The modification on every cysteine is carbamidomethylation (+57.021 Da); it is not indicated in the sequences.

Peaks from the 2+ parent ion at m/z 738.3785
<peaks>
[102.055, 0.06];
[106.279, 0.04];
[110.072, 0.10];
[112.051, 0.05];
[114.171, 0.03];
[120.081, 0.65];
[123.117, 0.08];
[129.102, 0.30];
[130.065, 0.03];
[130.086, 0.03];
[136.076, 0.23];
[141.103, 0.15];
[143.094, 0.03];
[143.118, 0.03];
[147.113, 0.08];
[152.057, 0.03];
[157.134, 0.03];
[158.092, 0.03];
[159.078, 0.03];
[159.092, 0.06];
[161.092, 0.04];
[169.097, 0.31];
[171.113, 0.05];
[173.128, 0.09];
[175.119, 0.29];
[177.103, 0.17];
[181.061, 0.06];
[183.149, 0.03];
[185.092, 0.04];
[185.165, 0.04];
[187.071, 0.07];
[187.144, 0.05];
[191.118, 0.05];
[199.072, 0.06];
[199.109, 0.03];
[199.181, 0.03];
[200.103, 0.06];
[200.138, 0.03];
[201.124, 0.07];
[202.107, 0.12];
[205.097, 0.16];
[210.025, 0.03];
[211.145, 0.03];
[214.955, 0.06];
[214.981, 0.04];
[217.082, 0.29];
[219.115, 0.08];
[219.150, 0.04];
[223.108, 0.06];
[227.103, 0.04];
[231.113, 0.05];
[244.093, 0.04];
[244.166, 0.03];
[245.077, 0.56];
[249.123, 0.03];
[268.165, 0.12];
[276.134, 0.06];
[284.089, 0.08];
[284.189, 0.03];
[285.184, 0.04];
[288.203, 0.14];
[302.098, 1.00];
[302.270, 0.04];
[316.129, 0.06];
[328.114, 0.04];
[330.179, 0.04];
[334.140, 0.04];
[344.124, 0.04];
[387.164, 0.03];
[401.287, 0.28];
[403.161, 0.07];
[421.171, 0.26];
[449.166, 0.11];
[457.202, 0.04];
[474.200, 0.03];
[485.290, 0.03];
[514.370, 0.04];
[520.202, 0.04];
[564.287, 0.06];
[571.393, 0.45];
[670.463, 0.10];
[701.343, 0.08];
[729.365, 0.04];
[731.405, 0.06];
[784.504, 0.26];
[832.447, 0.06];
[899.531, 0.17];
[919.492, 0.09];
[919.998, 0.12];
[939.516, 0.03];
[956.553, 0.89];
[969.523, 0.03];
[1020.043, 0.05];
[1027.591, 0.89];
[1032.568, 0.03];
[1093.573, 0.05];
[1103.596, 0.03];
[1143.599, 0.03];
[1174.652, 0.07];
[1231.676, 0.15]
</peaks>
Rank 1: DEGFAGDNVGILLR (prob. 99%)
PTMs: none | Chemical formula: C64H102N18O22 | Monoisotopic mass: 1474.7416 Da | Error: +0.6 ppm | Bonds covered: 12 of 13 | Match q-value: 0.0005 | Organism: Ectocarpus siliculosus | Observed mass: 1474.742 Da | Peptide ends: one end was not made by the enzyme | Stretches of unproven order: D1-E2
Peak annotations: imm(E) 102.06 | imm(F) 120.08 | int(GI-CO) 143.12 | y1-NH3 158.09 | int(EG-CO) 159.08 | int(GI) 171.11 | y1 175.12 | int(GF-CO) 177.10 | int(EG) 187.07 | int(GF) 205.10 | a2 217.08 | int(AGD) 244.09 | b2 245.08 | int(GFA) 276.13 | b3-H2O 284.09 | y2 288.20 | b3 302.10 | int(EGF-H2O) 316.13 | int(EGF) 334.14 | y3 401.29 | a4 421.17 | b4 449.17 | y4 514.37 | b5 520.20 | y5 571.39 | y6 670.46 | y7 784.50 | y8 899.53 | y9 956.55 | y10 1027.59 | y11 1174.65 | y12 1231.68

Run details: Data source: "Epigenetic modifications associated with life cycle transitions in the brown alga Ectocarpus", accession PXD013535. Organism(s): Ectocarpus siliculosus. The sample: strain: Ec32; material: histones from isolated nuclei; extract: acid-extracted histones, SDS-PAGE gel band, protease digest. The proteins underwent trypsin digestion. The spectra come from Q Exactive HF-X, and fragmentation was by HCD.